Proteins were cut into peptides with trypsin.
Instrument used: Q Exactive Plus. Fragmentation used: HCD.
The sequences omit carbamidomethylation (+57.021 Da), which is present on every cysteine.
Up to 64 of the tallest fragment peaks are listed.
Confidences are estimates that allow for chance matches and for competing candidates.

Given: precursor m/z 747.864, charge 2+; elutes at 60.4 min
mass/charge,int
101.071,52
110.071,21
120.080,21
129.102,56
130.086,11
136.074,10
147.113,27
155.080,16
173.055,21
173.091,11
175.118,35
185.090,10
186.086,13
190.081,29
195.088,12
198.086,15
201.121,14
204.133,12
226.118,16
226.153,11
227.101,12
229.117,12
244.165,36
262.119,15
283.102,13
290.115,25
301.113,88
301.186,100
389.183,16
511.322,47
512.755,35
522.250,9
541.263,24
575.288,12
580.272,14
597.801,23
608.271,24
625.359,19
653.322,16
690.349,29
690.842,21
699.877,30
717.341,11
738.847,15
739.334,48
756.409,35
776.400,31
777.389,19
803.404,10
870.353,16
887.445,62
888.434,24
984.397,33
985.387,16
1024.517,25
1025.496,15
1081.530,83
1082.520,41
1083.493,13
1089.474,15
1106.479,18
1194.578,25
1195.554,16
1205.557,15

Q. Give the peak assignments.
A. 147.113 is y1, 244.165 is y2, 301.186 is y3, 511.322 is y5, 625.359 is y6, 756.409 is y7, 887.445 is y8, 1024.517 is y9, 512.755 is y9^2, 1081.530 is y10, 541.263 is y10^2, 597.801 is y11^2, 690.349 is y13^2, 173.055 is b2, 301.113 is b3, 608.271 is b6, 870.353 is b8, 984.397 is b9, 129.102 is y1-H2O, 130.086 is y1-NH3, 226.153 is y2-H2O, 653.322 is y12-NH3^2, 283.102 is b3-H2O, 738.847 is parent-H2O^2, 155.080 is GP internal, 186.086 is GQ internal, 195.088 is GH internal, 101.071 is Imm-Q, 110.071 is Imm-H

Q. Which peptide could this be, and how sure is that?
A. DGQIGHMMNPIGPK
Estimated probability: 99%

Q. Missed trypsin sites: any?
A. No.

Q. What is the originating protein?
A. ABM domain-containing protein (AXG93_4003s1210, A0A176W995), residues 194 to 207.

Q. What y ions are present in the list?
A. y1, y2, y3, y5, y6, y7, y8, y9, y10, y11 and y13.

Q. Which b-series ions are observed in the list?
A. b2, b3, b6, b8 and b9.